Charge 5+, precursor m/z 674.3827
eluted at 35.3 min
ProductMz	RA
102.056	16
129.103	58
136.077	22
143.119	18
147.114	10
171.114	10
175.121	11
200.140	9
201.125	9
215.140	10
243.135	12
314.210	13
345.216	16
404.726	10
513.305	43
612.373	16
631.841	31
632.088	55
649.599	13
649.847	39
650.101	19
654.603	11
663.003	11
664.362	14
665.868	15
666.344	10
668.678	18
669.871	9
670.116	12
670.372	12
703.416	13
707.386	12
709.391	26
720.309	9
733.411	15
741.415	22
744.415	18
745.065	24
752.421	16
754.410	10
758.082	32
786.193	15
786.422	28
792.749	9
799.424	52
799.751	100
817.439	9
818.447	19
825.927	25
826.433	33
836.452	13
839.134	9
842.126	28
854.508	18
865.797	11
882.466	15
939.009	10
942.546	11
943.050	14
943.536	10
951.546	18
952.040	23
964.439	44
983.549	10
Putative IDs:
  QGNKLVLTVGKSHPVELTPSEGIEIEVPAPTK: 90%
Mods: none | Theoretical neutral mass: 3366.8399 Da | Error: +11.0 ppm | Share of listed intensity explained: 24% | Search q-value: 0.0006 | Protein match: Large ribosomal subunit protein uL6 (rplF, A0A8S0XAN4) | Protein positions: 99-130 | Precursor neutral mass: 3366.877 Da
What each peak is:
immonium E: 102.056
y1-H2O: 129.103
y1: 147.114
y3: 345.216
y5: 513.305
y6: 612.373
y7: 741.415
b22+++: 758.082
b8: 854.508
b18-H2O++: 942.546
b18-H2O++ iso1: 943.050
b18++: 951.546
b18++ iso1: 952.040
y9: 983.549

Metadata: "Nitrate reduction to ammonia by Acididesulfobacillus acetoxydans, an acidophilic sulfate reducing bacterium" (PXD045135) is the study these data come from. The sample comes from Acididesulfobacillus acetoxydans. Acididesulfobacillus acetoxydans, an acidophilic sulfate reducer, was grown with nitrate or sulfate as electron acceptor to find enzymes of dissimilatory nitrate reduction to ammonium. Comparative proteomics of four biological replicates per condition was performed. Sample details: strain: DSM 29876; material: cells; medium: anoxic basal medium with glycerol and yeast extract; time: mid-exponential phase; treatment: sulfate as electron acceptor (20 mM sulfate). Digestion protease: trypsin. Peptides were fragmented with HCD and the spectra were recorded on Orbitrap Exploris 480.